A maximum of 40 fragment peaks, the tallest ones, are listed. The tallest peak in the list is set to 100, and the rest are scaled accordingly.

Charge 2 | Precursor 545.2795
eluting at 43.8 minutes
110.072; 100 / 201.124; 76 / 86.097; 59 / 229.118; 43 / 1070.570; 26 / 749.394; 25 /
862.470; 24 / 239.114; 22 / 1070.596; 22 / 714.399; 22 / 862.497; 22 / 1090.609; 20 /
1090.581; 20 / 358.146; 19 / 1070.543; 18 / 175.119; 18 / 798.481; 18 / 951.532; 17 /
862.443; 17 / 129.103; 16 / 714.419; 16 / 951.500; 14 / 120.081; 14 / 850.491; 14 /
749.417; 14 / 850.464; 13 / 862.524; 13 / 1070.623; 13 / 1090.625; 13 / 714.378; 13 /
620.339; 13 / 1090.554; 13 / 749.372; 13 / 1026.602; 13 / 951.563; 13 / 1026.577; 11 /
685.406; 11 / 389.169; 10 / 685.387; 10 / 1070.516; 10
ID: EVM[+15.9949]PVLEEK (0.90)
Mods: oxidation on M3; Precursor error: +1.9 ppm; Cleavages seen: 2 of 8; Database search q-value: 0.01; From protein: Staphylococcal nuclease domain-containing protein 1 (SND1, Q7KZF4); Protein positions: 668-676; Observed mass: 1088.544 Da
Explained peaks:
- a2, 201.124
- Imm-L/I, 86.097
- b2, 229.118
- y6, 714.399
- b3-H2O, 358.146
- y1-H2O, 129.103

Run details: The sample analysed here came from Homo sapiens. The sample: extract: MHC class I immunoprecipitated peptides. Protease digestion: not performed. What were the spectra measured on? orbitrap.